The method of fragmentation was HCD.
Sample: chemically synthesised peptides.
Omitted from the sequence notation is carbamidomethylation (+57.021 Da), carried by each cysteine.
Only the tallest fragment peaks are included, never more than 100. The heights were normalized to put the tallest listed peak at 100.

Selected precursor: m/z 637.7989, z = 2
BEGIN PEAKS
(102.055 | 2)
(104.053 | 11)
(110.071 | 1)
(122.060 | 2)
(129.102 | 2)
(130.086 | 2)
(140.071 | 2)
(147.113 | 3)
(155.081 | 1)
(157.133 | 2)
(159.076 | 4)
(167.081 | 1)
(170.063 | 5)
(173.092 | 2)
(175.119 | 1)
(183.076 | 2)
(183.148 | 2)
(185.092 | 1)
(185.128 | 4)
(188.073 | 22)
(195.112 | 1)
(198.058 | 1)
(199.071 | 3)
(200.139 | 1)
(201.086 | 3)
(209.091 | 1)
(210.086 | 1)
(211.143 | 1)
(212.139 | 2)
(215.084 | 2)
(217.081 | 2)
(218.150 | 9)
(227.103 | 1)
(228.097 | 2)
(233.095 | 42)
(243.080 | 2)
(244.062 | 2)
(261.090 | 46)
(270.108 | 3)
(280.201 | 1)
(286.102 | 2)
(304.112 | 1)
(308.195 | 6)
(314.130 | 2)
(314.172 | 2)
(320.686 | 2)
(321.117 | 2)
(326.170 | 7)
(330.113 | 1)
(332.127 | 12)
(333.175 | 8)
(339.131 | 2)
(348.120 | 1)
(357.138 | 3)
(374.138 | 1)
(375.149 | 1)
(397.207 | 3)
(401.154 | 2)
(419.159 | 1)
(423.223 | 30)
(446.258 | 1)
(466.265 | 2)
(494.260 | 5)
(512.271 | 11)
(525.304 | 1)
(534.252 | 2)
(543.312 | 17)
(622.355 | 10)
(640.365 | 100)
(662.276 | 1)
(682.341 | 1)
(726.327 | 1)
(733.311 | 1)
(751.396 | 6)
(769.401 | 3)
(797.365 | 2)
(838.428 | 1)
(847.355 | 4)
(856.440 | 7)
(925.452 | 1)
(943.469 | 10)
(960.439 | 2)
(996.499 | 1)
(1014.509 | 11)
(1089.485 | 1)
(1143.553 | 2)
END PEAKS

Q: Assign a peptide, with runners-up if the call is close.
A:
1. MEASSEPPLDAK: 99%

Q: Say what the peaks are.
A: y1 (147.113); y2 (218.150); y3 (333.175); y4 (446.258); y5 (543.312); y6 (640.365); y6^2 (320.686); y7 (769.401); y8 (856.440); y9 (943.469); y10 (1014.509); y11 (1143.553); b2 (261.090); b3 (332.127); b4 (419.159); y1-18 (129.102); y1-17 (130.086); y2-18 (200.139); y5-18 (525.304); y6-18 (622.355); y7-18 (751.396); y8-18 (838.428); y9-18 (925.452); y10-18 (996.499); b2-18 (243.080); a2 (233.095); AS internal (159.076); EA-28 internal (173.092); EA-18 internal (183.076); PL-28 internal (183.148); PP internal (195.112); SE-18 internal (199.071); EA internal (201.086); EP-18 internal (209.091); PL internal (211.143); SE internal (217.081); EP internal (227.103); SSE-18 internal (286.102); SSE internal (304.112); PPL internal (308.195); PLD internal (326.170); EASS internal (375.149); PLDA internal (397.207); PPLD internal (423.223); PPLDA internal (494.260); imm(E) (102.055); imm(M) (104.053)

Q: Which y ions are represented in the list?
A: y1, y2, y3, y4, y5, y6, y7, y8, y9, y10 and y11.

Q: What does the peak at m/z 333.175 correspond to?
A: m/z 333.175 is labelled y3, which refers to the last 3 residues (DAK), charge 1+.

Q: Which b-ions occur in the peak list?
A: b2, b3 and b4.

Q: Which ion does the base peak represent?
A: Ion y6 is the peak at m/z 640.365: the last 6 residues (PPLDAK), charge 1+.